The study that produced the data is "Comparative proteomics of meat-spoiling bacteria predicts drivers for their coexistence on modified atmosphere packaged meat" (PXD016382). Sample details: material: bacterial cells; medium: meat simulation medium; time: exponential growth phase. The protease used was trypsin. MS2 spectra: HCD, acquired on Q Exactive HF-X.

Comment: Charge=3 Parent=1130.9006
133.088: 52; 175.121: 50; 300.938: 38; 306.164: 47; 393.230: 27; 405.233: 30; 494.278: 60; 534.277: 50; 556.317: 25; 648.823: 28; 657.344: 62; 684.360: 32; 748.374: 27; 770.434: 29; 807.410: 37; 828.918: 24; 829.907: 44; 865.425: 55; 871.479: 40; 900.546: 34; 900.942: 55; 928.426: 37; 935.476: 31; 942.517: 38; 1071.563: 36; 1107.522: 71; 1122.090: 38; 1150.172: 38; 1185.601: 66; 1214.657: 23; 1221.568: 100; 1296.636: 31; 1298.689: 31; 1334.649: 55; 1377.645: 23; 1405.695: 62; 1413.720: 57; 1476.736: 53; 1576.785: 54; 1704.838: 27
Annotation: 175.121 = y1, 306.164 = y2, 405.233 = y3, 534.277 = y4, 807.410 = y7, 935.476 = y8, 1107.522 = y10, 1221.568 = y11, 1334.649 = y12, 1405.695 = y13, 1476.736 = y14, 928.426 = b8, 1296.636 = b12, 648.823 = b12^2+, 748.374 = b14^2+, 829.907 = b15^2+, 865.425 = b16^2+, 900.942 = b17^2+
Candidates, best first:
1) LLDHM(ox)TSNPTAVAQYAAIAALNGDQSSVEVMR via the M+1 peak (90%)
Modified residues: oxidation on M5
Theoretical neutral mass: 3388.6391 Da
Cleavages seen: 17 of 31
Order not fixed by the main ion series: L1-N8, P9-V12, A13-Q14, G23-D24, S26-V28